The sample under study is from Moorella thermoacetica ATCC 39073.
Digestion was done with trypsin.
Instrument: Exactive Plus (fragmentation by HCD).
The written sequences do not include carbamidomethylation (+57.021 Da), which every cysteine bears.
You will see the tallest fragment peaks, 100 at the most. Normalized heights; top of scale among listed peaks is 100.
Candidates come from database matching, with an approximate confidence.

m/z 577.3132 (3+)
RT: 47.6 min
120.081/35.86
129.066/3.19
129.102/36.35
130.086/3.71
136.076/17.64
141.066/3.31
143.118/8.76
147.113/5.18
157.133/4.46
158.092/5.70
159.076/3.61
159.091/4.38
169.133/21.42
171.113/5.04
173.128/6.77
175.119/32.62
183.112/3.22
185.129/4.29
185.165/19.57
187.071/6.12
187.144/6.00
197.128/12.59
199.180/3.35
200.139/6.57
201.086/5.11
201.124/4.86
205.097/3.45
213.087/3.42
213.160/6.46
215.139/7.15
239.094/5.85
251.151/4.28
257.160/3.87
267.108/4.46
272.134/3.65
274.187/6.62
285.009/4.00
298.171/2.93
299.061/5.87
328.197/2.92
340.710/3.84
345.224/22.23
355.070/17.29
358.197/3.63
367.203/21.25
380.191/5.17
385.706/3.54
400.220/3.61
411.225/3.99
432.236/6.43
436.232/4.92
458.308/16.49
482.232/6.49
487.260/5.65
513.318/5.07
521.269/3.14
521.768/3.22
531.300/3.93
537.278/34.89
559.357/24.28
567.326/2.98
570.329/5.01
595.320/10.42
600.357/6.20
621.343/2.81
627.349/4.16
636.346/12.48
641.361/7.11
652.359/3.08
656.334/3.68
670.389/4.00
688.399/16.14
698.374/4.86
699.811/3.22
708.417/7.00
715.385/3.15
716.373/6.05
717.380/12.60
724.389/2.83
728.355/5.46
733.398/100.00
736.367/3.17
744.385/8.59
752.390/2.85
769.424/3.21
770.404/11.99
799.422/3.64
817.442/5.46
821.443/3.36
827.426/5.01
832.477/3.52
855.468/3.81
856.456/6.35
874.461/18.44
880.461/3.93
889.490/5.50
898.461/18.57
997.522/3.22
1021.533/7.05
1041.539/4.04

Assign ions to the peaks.
  733.398 y(6)+
  120.081 Imm-F
  537.278 y(4)+
  175.119 y(1)+
  367.203 y(6)++
  898.461 b(10)+
  636.346 y(5)+
  770.404 b(8)+
  143.118 a(2)+
  641.361 b(7)+
  158.092 y(1)-NH3+
  889.490 y(8)+
  171.113 b(2)+
  570.329 b(6)+
  436.232 y(3)+
  411.225 b(4)-NH3+
  272.134 y(2)-NH3+
  358.197 y(6)-H2O++
  400.220 internal KEAA
  385.706 b(8)++
  997.522 b(11)+
  715.385 y(6)-H2O+
  752.390 b(8)-H2O+

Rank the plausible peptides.
GLKEAAAEAGVPVTFNR (99%)

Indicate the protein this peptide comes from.
Glutamate-1-semialdehyde 2,1-aminomutase (hemL, Q2RJ31), residues 341 to 357 (shared; other genes: 1).

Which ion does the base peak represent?
The peak at m/z 733.398 is the ion y(6)+, which here means the last 6 residues (PVTFNR), charge 1+.